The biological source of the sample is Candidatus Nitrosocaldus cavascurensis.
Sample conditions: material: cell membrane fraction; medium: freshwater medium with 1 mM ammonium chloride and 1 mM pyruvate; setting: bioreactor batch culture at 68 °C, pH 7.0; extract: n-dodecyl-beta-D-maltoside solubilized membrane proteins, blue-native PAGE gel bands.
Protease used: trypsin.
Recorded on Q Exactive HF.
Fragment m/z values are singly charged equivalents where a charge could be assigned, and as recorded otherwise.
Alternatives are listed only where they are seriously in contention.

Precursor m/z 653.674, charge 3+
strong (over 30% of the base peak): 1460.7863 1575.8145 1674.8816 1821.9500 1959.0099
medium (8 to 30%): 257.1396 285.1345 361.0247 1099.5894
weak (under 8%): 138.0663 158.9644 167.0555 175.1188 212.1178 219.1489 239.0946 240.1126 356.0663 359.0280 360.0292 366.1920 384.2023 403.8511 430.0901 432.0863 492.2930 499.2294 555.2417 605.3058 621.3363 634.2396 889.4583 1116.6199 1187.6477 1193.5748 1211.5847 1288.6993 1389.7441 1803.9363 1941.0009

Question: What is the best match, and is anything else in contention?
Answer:
* HFVDATTAPLREELGFR - high, 99%

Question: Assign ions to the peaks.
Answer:
* 175.1188 = y1
* 492.2930 = y4
* 621.3363 = y5
* 1116.6199 = y9
* 1187.6477 = y10
* 1288.6993 = y11
* 1389.7441 = y12
* 1460.7863 = y13
* 1575.8145 = y14
* 1674.8816 = y15
* 1821.9500 = y16
* 285.1345 = b2
* 384.2023 = b3
* 499.2294 = b4
* 889.4583 = y7-NH3
* 1099.5894 = y9-NH3
* 1803.9363 = y16-H2O
* 366.1920 = b3-H2O
* 257.1396 = a2
* 1959.0099 = precursor

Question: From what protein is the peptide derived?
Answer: Putative CAAX amino terminal protease family protein (NCAV_0770, A0A2K5AQM2), residues 179 to 195.

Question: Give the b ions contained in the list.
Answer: b2, b3 and b4.

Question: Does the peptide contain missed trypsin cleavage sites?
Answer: The chain stayed uncut after R11, which makes 1.

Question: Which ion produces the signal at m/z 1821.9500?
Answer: The m/z 1821.9500 peak is y16, meaning the last 16 residues (FVDATTAPLREELGFR), charge 1+.